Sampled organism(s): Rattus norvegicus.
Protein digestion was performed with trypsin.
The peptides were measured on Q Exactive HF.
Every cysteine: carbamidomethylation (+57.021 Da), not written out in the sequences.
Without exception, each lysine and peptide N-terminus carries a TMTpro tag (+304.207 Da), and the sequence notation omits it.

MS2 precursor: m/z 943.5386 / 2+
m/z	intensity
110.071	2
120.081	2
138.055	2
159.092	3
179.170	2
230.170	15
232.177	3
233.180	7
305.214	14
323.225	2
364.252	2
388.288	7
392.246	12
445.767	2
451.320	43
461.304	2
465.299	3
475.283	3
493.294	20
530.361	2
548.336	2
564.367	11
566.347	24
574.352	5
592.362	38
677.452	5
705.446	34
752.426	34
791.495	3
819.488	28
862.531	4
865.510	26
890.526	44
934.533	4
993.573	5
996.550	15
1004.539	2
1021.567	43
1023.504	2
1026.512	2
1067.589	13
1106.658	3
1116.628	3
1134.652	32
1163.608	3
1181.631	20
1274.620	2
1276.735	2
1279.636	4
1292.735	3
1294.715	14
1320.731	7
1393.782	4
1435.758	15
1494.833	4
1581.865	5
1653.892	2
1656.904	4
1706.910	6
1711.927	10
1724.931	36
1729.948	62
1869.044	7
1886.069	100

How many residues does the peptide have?
11 residues.

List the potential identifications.
- STVINAMLWDK 0.99

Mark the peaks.
  1886.07 parent
  890.53 b6
  451.32 y1
  1021.57 b7
  592.36 b3
  752.43 y3
  705.45 b4
  1134.65 b8
  819.49 b5
  865.51 y4
  566.35 y2
  1181.63 y7
  493.29 b2
  1435.76 b10
  996.55 y5
  305.21 whole tag
  1294.72 y8
  1067.59 y6
  392.25 b1
  564.37 a3
  1320.73 b9
  993.57 a7
  677.45 a4
  574.35 b3-H2O
  1393.78 y9
  862.53 a6
  934.53 parent-H2O²⁺
  1494.83 y10
  159.09 immonium W
  475.28 b2-H2O
  1106.66 a8
  465.30 a2
  1292.74 a9
  791.50 a5
  364.25 a1
  1004.54 b7-NH3
  548.34 y2-H2O

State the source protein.
Mitofusin-2 (Mfn2, Q8R500), residues 110 to 120.